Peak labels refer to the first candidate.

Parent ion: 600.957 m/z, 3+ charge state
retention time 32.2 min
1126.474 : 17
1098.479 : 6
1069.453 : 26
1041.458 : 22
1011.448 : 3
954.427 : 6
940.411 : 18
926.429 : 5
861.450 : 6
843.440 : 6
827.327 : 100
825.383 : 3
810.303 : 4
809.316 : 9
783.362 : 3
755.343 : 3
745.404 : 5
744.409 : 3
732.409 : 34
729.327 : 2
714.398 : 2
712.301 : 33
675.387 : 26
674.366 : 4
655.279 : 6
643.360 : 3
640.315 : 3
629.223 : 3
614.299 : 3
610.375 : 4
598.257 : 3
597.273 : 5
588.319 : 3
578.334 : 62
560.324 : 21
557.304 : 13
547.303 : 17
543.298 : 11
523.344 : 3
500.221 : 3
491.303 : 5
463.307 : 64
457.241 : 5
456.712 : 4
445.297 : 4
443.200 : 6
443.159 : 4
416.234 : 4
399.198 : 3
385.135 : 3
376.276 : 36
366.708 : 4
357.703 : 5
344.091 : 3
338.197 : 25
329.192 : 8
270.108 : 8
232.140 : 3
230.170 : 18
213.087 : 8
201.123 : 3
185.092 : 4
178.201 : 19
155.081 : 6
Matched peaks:
- 827.327: b9
- 463.307: y2
- 578.334: y3
- 376.276: y1
- 732.409: y5
- 712.301: b8
- 1069.453: b11
- 675.387: y4
- 338.197: y4++
- 1041.458: a11
- 560.324: y3-H2O
- 230.170: cleaved tag
- 940.411: b10
- 1126.474: b12
- 809.316: b9-H2O
- 270.108: internal GPD
- 213.087: internal PD
- 329.192: y4-H2O++
- 843.440: y6-H2O
- 155.081: internal GP
- 1098.479: a12
- 443.200: b5
- 861.450: y6
- 597.273: b7
- 357.703: y5-H2O++
- 185.092: internal PD-CO
- 810.303: b9-NH3
- 445.297: y2-H2O
- 366.708: y5++
- 385.135: internal GPDD
- 500.221: b6
- 714.398: y5-H2O
Proposed peptides:
1) DGGGRGPDDLEGPDSK(tmt) (confidence 99%)
Calculated mass: 1799.8489 Da
Explained intensity: 79%
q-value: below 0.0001
Taxon: Mus musculus
Precursor neutral mass: 1799.849 Da

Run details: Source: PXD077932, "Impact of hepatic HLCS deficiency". The sample derives from Mus musculus. Sample conditions: run type: fraction series; material: liver; genotype: Hlcs floxed; time: 24 h fasted; tmt mix: eGFP-injected control and iCre-injected Hlcs liver knockout; fraction: 24. The peptides result from digestion with trypsin. Spectra from Orbitrap Fusion Lumos, fragmentation method HCD.